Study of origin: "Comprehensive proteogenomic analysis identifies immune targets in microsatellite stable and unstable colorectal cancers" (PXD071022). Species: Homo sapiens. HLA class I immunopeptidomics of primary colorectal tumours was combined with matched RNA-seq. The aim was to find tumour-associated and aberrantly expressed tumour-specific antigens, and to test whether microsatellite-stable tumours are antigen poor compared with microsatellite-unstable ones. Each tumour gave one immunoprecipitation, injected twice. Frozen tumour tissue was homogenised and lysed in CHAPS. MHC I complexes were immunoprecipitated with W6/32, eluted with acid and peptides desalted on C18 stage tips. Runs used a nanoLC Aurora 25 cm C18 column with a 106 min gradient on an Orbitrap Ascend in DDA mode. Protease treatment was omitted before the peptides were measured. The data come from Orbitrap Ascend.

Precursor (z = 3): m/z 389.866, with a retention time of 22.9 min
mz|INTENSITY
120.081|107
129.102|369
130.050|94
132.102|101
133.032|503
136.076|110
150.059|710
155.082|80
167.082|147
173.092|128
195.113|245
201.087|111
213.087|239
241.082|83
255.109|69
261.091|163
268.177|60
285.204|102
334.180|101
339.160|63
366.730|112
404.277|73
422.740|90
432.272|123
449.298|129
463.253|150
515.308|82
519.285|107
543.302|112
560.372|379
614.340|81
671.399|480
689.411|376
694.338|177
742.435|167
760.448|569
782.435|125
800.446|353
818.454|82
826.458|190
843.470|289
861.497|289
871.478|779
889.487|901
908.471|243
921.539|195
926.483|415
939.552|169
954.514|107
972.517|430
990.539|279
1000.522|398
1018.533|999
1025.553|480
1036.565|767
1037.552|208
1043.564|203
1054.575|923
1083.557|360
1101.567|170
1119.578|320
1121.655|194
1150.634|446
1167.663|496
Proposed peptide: RKFKEAEEM 99%
Elemental formula: C50H82N14O16S
Intensity explained: 40%
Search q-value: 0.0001
Organism: Homo sapiens
Measured neutral mass: 1166.576 Da
Peak labels: y1 = 150.059; b2 = 285.204; b3 = 432.272; b4 = 560.372; b5 = 689.411; b6 = 760.448; b7 = 889.487; b8 = 1018.533; y2-H2O = 261.091; b2-NH3 = 268.177; b5-H2O = 671.399; b6-H2O = 742.435; b7-H2O = 871.478; b8-H2O = 1000.522; a3 = 404.277; a7 = 861.497; a8 = 990.539; imm F = 120.081